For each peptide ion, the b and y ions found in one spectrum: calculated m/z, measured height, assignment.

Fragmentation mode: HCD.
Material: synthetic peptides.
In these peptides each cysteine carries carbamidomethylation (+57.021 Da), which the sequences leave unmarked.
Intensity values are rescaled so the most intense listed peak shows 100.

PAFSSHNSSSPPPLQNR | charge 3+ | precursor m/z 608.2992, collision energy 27
(169.097,16) <b2>
(175.119,3) <y1>
(314.148,3) <b6^2+>
(314.182,4) <y5^2+>
(316.166,2) <b3>
(362.709,27) <y6^2+>
(371.169,7) <b7^2+>
(411.235,100) <y7^2+>
(414.685,13) <b8^2+>
(417.220,2) <y3>
(454.751,4) <y8^2+>
(458.201,6) <b9^2+>
(501.717,13) <b10^2+>
(550.244,5) <b11^2+>
(627.357,36) <y5>
(724.410,48) <y6>
(741.331,4) <b7>
(754.366,6) <y14^2+>
(821.463,31) <y7>
(827.900,15) <y15^2+>
(863.419,10) <y16^2+>
(908.495,7) <y8>
(915.396,6) <b9>
(995.527,4) <y9>
(1002.428,22) <b10>

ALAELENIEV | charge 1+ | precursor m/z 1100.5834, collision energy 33
(185.128,52) <b2>
(247.129,4) <y2>
(256.166,48) <b3>
(385.208,100) <b4>
(498.292,36) <b5>
(627.335,42) <b6>
(741.378,31) <b7>
(854.462,21) <b8>

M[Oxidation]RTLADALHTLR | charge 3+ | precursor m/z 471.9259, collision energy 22
(175.119,5) <y1>
(263.658,86) <y4^2+>
(288.203,6) <y2>
(320.200,24) <y5^2+>
(352.673,15) <b6^2+>
(355.719,82) <y6^2+>
(388.192,27) <b7^2+>
(389.251,53) <y3>
(413.233,10) <y7^2+>
(444.734,6) <b8^2+>
(448.751,3) <y8^2+>
(513.263,40) <b9^2+>
(518.276,7) <b4>
(526.310,100) <y4>
(555.817,3) <y10^2+>
(563.787,10) <b10^2+>
(589.313,5) <b5>
(620.329,7) <b11^2+>
(639.394,15) <y5>
(704.340,57) <b6>
(710.431,4) <y6>
(775.377,61) <b7>
(825.458,5) <y7>
(888.461,41) <b8>

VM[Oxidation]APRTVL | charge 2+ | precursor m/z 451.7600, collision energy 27
(132.102,7) <y1>
(231.170,1) <y2>
(247.111,32) <b2>
(286.155,1) <b5^2+>
(293.190,1) <y5^2+>
(318.148,10) <b3>
(328.708,1) <y6^2+>
(336.679,6) <b6^2+>
(386.213,10) <b7^2+>
(402.226,11) <y7^2+>
(488.319,1) <y4>
(571.302,1) <b5>
(585.372,40) <y5>
(656.409,100) <y6>
(672.350,7) <b6>
(771.418,9) <b7>
(803.444,21) <y7>

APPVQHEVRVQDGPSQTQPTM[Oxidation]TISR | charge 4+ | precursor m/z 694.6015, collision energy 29
(169.097,15) <b2>
(175.119,4) <y1>
(262.151,3) <y2>
(266.150,2) <b3>
(312.163,2) <y5^2+>
(365.218,2) <b4>
(375.235,2) <y3>
(380.193,2) <b7^2+>
(411.213,36) <y7^2+>
(471.913,4) <b13^3+>
(476.283,4) <y4>
(533.274,10) <b15^3+>
(575.960,5) <b16^3+>
(609.643,12) <b17^3+>
(621.341,2) <b11^2+>
(623.318,9) <y5>
(678.855,5) <b12^2+>
(681.838,3) <y12^2+>
(707.365,17) <b13^2+>
(724.366,8) <y6>
(755.892,3) <b14^2+>
(799.408,19) <b15^2+>
(804.396,4) <y21^3+>
(821.419,100) <y7>
(863.437,29) <b16^2+>
(913.961,15) <b17^2+>
(949.477,8) <y8>
(977.990,13) <b18^2+>
(1050.525,4) <y9>

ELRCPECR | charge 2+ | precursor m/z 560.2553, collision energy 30
(175.119,100) <y1>
(335.150,14) <y2>
(361.141,4) <y5^2+>
(495.734,63) <y7^2+>
(559.266,4) <b4>
(561.245,26) <y4>
(721.276,13) <y5>
(785.361,21) <b6>

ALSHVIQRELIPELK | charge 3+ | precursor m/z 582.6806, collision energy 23
(147.113,15) <y1>
(185.128,20) <b2>
(260.197,81) <y2>
(272.160,2) <b3>
(409.219,8) <b4>
(453.269,5) <b8^2+>
(486.292,13) <y4>
(508.288,13) <b5>
(517.791,8) <b9^2+>
(563.335,6) <y9^2+>
(574.333,23) <b10^2+>
(599.376,3) <y5>
(619.877,30) <y10^2+>
(630.875,61) <b11^2+>
(669.411,24) <y11^2+>
(679.401,2) <b12^2+>
(737.941,30) <y12^2+>
(743.922,100) <b13^2+>
(781.457,93) <y13^2+>
(800.464,13) <b14^2+>
(1260.742,9) <b11>

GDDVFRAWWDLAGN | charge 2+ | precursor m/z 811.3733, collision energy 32
(133.061,49) <y1>
(173.056,40) <b2>
(190.082,41) <y2>
(261.119,23) <y3>
(288.083,17) <b3>
(374.203,5) <y4>
(387.151,6) <b4>
(489.230,2) <y5>
(624.775,6) <b10^2+>
(675.310,5) <y6>
(681.317,2) <b11^2+>
(690.321,15) <b6>
(745.347,2) <b13^2+>
(761.358,14) <b7>
(947.437,32) <b8>
(1088.527,3) <y9>
(1133.516,19) <b9>
(1235.596,6) <y10>
(1248.543,100) <b10>
(1361.627,24) <b11>
(1432.664,19) <b12>
(1489.686,7) <b13>

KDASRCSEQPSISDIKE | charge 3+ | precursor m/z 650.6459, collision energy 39
(148.060,57) <y1>
(244.129,16) <b2>
(276.155,100) <y2>
(315.166,7) <b3>
(389.239,24) <y3>
(403.185,18) <b7^2+>
(467.706,28) <b8^2+>
(504.266,6) <y4>
(531.735,43) <b9^2+>
(580.262,21) <b10^2+>
(591.298,16) <y5>
(623.778,21) <b11^2+>
(781.349,12) <b14^2+>
(888.467,15) <y8>
(934.405,72) <b8>
(1062.463,44) <b9>